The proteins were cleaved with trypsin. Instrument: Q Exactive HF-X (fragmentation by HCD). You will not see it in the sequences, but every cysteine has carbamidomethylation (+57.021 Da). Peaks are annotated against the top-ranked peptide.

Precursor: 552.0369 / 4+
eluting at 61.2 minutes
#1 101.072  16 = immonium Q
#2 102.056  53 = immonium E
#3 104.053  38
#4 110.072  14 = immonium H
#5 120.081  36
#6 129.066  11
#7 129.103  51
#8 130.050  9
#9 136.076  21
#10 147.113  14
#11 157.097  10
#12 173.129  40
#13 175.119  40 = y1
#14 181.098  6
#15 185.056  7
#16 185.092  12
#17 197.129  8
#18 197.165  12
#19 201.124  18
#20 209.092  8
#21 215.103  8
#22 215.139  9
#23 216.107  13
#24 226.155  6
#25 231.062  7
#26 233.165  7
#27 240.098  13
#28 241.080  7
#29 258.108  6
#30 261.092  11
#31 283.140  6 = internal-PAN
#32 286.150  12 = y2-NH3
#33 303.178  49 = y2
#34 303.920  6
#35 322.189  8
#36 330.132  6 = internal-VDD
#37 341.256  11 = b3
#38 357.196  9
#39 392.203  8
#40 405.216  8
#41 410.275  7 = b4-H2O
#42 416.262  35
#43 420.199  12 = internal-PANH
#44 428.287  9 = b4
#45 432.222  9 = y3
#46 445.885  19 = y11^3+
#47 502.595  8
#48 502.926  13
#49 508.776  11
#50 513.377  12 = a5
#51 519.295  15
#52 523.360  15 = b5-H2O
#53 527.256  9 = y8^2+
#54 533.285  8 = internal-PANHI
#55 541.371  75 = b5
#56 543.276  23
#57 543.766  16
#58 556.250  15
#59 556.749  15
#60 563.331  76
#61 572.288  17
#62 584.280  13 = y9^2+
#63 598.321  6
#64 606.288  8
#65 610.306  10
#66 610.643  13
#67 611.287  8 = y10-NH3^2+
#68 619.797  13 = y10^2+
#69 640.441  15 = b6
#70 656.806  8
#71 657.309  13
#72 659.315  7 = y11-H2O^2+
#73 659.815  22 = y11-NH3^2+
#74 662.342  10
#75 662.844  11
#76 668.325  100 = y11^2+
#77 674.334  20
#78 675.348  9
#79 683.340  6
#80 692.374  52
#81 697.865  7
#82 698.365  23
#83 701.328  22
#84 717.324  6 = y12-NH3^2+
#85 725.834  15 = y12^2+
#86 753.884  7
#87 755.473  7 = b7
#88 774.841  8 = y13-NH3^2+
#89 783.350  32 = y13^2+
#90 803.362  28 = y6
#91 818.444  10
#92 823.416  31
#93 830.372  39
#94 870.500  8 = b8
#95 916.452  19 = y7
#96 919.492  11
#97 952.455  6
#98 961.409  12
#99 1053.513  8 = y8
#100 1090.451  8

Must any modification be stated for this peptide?
No modification to report.

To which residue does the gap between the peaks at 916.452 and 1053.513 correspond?
Here the gap is 137.061, a match for histidine (H) with its residue mass of 137.059.

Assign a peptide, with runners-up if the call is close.
KVLSLVDDPANHIENQEQR
ID confidence: firm

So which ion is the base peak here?
The annotation at m/z 668.325 is y11^2+, which stands for the last 11 residues (PANHIENQEQR), charge 2+.